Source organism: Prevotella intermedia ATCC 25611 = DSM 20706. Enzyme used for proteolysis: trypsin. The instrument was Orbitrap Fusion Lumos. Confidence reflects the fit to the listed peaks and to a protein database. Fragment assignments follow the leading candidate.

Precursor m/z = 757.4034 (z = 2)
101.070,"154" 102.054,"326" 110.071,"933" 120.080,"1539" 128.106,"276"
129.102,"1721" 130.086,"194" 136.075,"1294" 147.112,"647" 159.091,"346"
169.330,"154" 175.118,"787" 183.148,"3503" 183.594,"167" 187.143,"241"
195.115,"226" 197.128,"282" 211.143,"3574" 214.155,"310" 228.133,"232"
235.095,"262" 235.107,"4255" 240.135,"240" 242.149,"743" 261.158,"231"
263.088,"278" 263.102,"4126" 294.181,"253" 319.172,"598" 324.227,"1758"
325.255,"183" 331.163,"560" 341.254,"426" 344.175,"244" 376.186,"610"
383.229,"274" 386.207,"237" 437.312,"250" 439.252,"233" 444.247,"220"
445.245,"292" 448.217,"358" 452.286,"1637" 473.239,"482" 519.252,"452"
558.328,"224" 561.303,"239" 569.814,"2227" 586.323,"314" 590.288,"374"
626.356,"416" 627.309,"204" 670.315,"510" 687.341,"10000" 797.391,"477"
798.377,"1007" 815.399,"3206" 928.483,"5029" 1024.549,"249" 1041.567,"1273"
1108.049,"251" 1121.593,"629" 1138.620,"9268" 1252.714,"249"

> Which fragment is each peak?
  101.070 imm. Q
  102.054 imm. E
  120.080 imm. F
  175.118 y(1)+
  183.148 internal LP-CO
  211.143 internal LP
  214.155 internal LQ-CO
  235.107 a(2)+
  240.135 internal PAA
  242.149 internal LQ
  261.158 internal FL
  263.102 b(2)+
  319.172 y(3)+
  324.227 internal LPI
  344.175 y(7)++
  376.186 b(3)+
  437.312 internal LPIL
  445.245 a(4)+
  448.217 y(4)+
  452.286 internal PILQ
  473.239 b(4)+
  519.252 y(5)+
  558.328 a(5)+
  561.303 y(11)-NH3++
  569.814 y(11)++
  586.323 b(5)+
  590.288 y(6)+
  626.356 y(12)++
  670.315 y(7)-NH3+
  687.341 y(7)+
  797.391 y(8)-H2O+
  798.377 y(8)-NH3+
  815.399 y(8)+
  928.483 y(9)+
  1024.549 y(10)-NH3+
  1041.567 y(10)+
  1121.593 y(11)-NH3+
  1138.620 y(11)+

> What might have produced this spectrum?
DFLPILQPAAESGR (99%)

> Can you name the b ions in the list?
b2, b3, b4 and b5.

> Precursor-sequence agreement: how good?
With a calculated m/z of 757.4041, the error comes to -0.9 ppm.

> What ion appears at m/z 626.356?
What appears at m/z 626.356 is y(12)++, namely the last 12 residues (LPILQPAAESGR), charge 2+.